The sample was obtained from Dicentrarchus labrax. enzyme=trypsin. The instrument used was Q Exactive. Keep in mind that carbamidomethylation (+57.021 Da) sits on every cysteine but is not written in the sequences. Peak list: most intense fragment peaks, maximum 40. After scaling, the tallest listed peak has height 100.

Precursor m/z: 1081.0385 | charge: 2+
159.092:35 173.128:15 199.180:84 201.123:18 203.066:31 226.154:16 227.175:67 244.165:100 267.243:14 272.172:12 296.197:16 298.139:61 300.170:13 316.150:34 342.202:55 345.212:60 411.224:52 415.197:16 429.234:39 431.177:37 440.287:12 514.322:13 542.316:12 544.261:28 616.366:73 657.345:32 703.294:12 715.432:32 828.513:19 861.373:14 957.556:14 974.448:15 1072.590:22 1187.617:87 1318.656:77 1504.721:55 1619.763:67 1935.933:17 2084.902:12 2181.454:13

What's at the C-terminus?
Residue: lysine (K).

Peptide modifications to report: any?
Negative.

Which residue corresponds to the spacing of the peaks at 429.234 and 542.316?
The gap is 113.082, which matches leucine or isoleucine (L/I), residue mass 113.084.

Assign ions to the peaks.
ion	m/z
immonium W	159.092
internal-SL-CO	173.128
a2+	199.180
internal-SL	201.123
internal-DS	203.066
y2-H2O+	226.154
b2+	227.175
y2+	244.165
internal-IDS-H2O	298.139
internal-IDS	316.150
b3+	342.202
y3+	345.212
b4-H2O+	411.224
internal-LDW	415.197
b4+	429.234
internal-DSLD	431.177
y4-H2O+	440.287
a5+	514.322
b5+	542.316
y6+	616.366
b6+	657.345
y7+	715.432
y8+	828.513
y9+	957.556
y10+	1072.590
y11+	1187.617
y12+	1318.656
y13+	1504.721
y14+	1619.763

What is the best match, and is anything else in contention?
  LIDSLDWMDDELVSALTPK: 99%

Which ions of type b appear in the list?
b2, b3, b4, b5 and b6.

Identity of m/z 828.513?
That's y8+ at m/z 828.513, in other words the last 8 residues (LVSALTPK), charge 1+.

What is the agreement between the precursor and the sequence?
Compared with the calculated m/z (1081.0403), the error amounts to -1.7 ppm.